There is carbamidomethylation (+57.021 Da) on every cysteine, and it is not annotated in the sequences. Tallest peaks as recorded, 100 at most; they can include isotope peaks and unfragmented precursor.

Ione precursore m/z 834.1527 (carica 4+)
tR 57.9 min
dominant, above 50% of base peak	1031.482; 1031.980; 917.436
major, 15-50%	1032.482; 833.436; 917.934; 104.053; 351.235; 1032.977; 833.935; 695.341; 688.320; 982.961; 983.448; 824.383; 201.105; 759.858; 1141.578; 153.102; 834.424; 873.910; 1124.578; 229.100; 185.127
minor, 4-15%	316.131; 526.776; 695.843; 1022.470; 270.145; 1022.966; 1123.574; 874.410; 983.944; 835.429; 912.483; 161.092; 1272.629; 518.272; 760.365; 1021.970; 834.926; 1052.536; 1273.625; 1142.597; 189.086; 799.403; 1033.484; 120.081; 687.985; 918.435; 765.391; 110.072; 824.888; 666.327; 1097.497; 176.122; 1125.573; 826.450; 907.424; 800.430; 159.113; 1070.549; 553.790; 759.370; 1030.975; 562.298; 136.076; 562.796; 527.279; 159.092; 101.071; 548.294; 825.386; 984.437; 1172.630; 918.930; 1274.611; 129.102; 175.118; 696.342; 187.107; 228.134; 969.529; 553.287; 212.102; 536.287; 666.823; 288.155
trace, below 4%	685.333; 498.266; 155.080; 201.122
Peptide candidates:
* TSVVFHQLGTAMPMSVEEGPECQGPVVDR(+10)R(+10) (confident, 99%)
Mods: a heavy SILAC label on R29 and a heavy SILAC label on R30; Formula: C128[13C]12H225N33[15N]8O46S3; Calculated monoisotopic mass: 3332.5855 Da; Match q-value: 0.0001; Source protein: DNA-directed RNA polymerase I subunit RPA12 (POLR1H, Q9P1U0); Protein positions: 57-86; Measured neutral mass: 3332.582 Da; Order not fixed by the main ion series: T1-S2, V4-Q7, G19-E21, C22-D28
Fragment ions: {"101.071": "Q immonium", "104.053": "M immonium", "110.072": "H immonium", "120.081": "F immonium", "155.080": "int. GP", "159.113": "int. SV-CO", "161.092": "a2+", "176.122": "y2++", "185.127": "y1+", "187.107": "int. SV", "189.086": "b2+", "201.105": "int. MP-CO", "229.100": "int. MP", "270.145": "b3-H2O+", "288.155": "b3+", "316.131": "int. PMS", "351.235": "y2+", "526.776": "b10-H2O++", "527.279": "b10-H2O++ 13C", "548.294": "y4-NH3+", "553.790": "y9++", "562.298": "b11-H2O++", "562.796": "b11-H2O++ 13C", "687.985": "y18+++", "695.341": "y12++", "695.843": "y12++ 13C", "696.342": "y12++ 13C2", "759.858": "y13++", "760.365": "y13++ 13C", "799.403": "b7+", "824.383": "y14++", "824.888": "y14++ 13C", "825.386": "y14++ 13C2", "873.910": "y15++", "874.410": "y15++ 13C", "912.483": "b8+", "917.436": "y16++", "917.934": "y16++ 13C", "918.435": "y16++ 13C2", "918.930": "y16++ 13C3", "969.529": "b9+", "982.961": "y17++", "1022.470": "y18-H2O++", "1022.966": "y18-H2O++ 13C", "1031.482": "y18++", "1031.980": "y18++ 13C", "1032.482": "y18++ 13C2", "1032.977": "y18++ 13C3", "1052.536": "b10-H2O+", "1070.549": "b10+", "1123.574": "b11-H2O+", "1124.578": "b11-NH3+", "1125.573": "b11-NH3+ 13C", "1141.578": "b11+", "1272.629": "b12+", "1273.625": "b12+ 13C"}

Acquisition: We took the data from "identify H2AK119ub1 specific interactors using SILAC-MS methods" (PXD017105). The sample was taken from Homo sapiens. Sample details: strain: HEK293T; material: nuclear extract pull-down; extract: mononucleosome pull-down, in-gel digest; bait: H2AK119ub1 mononucleosome and unmodified H2A mononucleosome mixed. Proteolytic enzyme: trypsin. MS/MS on Q Exactive, fragmentation by HCD.